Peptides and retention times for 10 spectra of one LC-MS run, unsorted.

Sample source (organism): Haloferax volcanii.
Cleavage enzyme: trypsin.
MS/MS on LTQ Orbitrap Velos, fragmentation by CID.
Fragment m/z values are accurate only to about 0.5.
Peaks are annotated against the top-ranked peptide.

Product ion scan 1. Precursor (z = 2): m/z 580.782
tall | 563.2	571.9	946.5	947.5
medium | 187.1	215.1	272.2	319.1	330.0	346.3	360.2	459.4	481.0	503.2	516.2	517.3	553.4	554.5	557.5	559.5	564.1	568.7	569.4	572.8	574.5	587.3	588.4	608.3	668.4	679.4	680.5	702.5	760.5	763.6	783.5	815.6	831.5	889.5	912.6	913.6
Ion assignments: y2 +PR at 272.2, y5 +PLA at 553.4, y6 +D at 668.4, y7 +D at 783.5, y8 +E at 912.6, b5 at 608.3, b8 +PLA at 889.5, b3-H2O at 360.2, prec-H2O++ at 571.9, y8 M+1 at 913.6
Peptide: FTEDDPLAPR
Conf.: good
Elution time: 40.9 minutes

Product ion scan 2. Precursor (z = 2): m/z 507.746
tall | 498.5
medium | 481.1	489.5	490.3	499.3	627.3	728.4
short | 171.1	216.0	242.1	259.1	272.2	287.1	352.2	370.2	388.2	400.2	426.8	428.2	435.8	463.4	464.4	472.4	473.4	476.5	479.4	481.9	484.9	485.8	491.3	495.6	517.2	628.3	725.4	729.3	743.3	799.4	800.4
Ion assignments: y2 +PR at 272.2, y5 +EPE at 627.3, y6 +T at 728.4, y7 +A at 799.4, y8++ +A at 435.8, y9++ +G at 464.4, b3 +SGA at 216.0, b4 +A at 287.1, b5 +T at 388.2, b6 +E at 517.2, b8 +PE at 743.3, y4-NH3 at 481.1, y8-H2O++ at 426.8, b5-H2O at 370.2, prec-H2O++ at 498.5, y4-NH3 M+1 at 481.9, y5 M+1 at 628.3, y6 M+1 at 729.3, y7 M+1 at 800.4
Peptide: SGAATEPEPR
Conf.: firm
Elution time: 11.1 minutes

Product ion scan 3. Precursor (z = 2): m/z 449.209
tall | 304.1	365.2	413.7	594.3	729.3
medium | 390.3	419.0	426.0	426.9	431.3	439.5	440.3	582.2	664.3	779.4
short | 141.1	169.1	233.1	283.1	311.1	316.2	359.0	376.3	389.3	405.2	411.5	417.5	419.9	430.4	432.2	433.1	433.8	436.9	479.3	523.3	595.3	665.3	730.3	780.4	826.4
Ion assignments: y2 +ER at 304.1, y3 +D at 419.0, y4 +Y at 582.2, y5 +F at 729.3, y5++ at 365.2, y6 +P at 826.4, y6++ at 413.7, b2 +AP at 169.1, b3 +F at 316.2, b4 +Y at 479.3, b5 +D at 594.3, a2 at 141.1, y3 M+1 at 419.9, b5 M+1 at 595.3, y5 M+1 at 730.3
Peptide: APFYDER
Conf.: firm
Elution time: 31.2 minutes

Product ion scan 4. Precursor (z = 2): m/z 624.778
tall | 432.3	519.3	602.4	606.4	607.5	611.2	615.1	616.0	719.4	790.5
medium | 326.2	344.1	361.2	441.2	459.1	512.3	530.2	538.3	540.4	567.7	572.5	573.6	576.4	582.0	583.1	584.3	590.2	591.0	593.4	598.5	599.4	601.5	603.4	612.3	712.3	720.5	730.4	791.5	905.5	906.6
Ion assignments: y3 +ADR at 361.2, y4 +A at 432.3, y5 +S at 519.3, y7 +VT at 719.4, y8 +A at 790.5, y9 +D at 905.5, b5 at 344.1, b6 +D at 459.1, b7 +A at 530.2, b9 +VT at 730.4, y6-H2O at 602.4, b5-H2O at 326.2, b6-H2O at 441.2, b7-H2O at 512.3, b9-H2O at 712.3, prec-H2O++ at 616.0, y7 M+1 at 720.5, y8 M+1 at 791.5, y9 M+1 at 906.6
Peptide: GGGGDDAVTSAADR
Conf.: firm
Elution time: 19.3 minutes

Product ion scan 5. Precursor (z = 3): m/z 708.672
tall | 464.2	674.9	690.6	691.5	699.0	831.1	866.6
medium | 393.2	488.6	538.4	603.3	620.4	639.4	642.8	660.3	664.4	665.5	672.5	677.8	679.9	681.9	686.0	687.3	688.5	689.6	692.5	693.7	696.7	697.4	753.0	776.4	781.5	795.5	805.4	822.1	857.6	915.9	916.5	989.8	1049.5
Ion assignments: y3 +VM(+15.99)K at 393.2, y4 +A at 464.2, y6 +GV at 620.4, y8 +GQ at 805.4, y10 +DE at 1049.5, y15++ at 795.5, b10++ at 538.4, b12++ +DE at 660.3, b14++ +GQ at 753.0, b15++ +G at 781.5, b16++ +V at 831.1, b17++ +A at 866.6, b18++ +V at 915.9, b19++ +M(+15.99) at 989.8, y6-NH3 at 603.3, b13-H2O++ at 679.9, b16-H2O++ at 822.1, b17-H2O++ at 857.6
Peptide: HNGEPAQEIVDEGQGVAVM(+15.99)K
Conf.: firm
Elution time: 41.9 minutes

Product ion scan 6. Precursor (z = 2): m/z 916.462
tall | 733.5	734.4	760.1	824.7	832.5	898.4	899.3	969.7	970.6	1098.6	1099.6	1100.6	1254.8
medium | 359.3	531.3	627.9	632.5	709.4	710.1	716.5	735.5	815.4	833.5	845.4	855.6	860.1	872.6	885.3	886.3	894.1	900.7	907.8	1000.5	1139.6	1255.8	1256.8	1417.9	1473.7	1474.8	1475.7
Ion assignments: y3 +ALR at 359.3, y5 +GD at 531.3, y6 +T at 632.5, y7 +T at 733.5, y8 +V at 832.5, y9 +H at 969.7, y10 +E at 1098.6, y12 +GV at 1254.8, y12++ at 627.9, y13 +Y at 1417.9, y13++ at 709.4, y14++ +T at 760.1, y15++ +E at 824.7, y16++ +A at 860.1, b9 at 1000.5, b10 +V at 1099.6, b14 at 1473.7, b8-H2O at 845.4, b7-H2O or y7-NH3 at 716.5, y8-NH3 or y15-H2O++ at 815.4, prec-H2O++ at 907.8, y8 M+1 at 833.5, y9 M+1 at 970.6, b10 M+1 at 1100.6, y12 M+1 at 1255.8
Peptide: LAETYGVEHVTTGDALR
Conf.: firm
Elution time: 44.6 minutes

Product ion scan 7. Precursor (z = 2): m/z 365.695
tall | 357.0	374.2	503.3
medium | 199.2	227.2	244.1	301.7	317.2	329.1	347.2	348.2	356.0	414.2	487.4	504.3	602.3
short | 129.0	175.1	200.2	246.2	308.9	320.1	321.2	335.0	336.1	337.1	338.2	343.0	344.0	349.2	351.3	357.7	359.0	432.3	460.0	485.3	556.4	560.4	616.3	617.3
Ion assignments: y1 +R at 175.1, y2 +A at 246.2, y3 +A at 317.2, y4 +G at 374.2, y5 +L at 487.4, y6 +D at 602.3, y6++ at 301.7, b2 +GA at 129.0, b3 +D at 244.1, b5 +LG at 414.2, b6 +A at 485.3, b7 +A at 556.4, prec-H2O++ at 357.0
Peptide: GADLGAAR
Conf.: firm
Elution time: 13.4 minutes

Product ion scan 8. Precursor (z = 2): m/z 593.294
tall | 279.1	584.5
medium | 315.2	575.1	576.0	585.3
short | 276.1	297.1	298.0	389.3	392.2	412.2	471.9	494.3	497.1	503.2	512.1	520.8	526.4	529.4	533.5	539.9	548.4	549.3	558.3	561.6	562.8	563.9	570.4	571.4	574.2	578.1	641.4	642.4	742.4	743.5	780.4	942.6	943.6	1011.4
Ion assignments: y4 at 526.4, y6 +TD at 742.4, y8++ +SI at 471.9, prec-H2O++ at 584.5, prec-NH3++ at 585.3, y6 M+1 at 743.5
Peptide: QDSITDHLTR
Conf.: firm
Elution time: 31.0 minutes

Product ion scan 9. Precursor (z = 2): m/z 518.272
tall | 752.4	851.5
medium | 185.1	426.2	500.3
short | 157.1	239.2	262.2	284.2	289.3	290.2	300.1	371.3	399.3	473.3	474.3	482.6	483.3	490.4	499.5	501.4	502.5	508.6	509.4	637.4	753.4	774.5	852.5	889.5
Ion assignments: y5 at 637.4, y6 +D at 752.4, y7 +V at 851.5, y7++ at 426.2, b2 +AL at 185.1, b3 +V at 284.2, b4 +D at 399.3, b7 +DFL at 774.5, b8 +D at 889.5, a2 at 157.1, prec-H2O++ at 509.4, y6 M+1 at 753.4, y7 M+1 at 852.5
Peptide: ALVDDFLDK
Conf.: firm
Elution time: 62.2 minutes

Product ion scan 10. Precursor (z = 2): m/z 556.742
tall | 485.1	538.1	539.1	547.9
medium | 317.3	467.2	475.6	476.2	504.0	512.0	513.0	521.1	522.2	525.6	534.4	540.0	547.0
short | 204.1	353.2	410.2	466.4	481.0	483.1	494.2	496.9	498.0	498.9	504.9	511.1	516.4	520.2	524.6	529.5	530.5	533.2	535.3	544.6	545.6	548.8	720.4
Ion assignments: y4 at 504.0, y6 +TD at 720.4, y8++ +TM(+15.99) at 485.1, b5 at 494.2, b5-H2O at 476.2, prec-H2O++ at 547.9
Peptide: SGTM(+15.99)TDDELK
Conf.: firm
Elution time: 14.9 minutes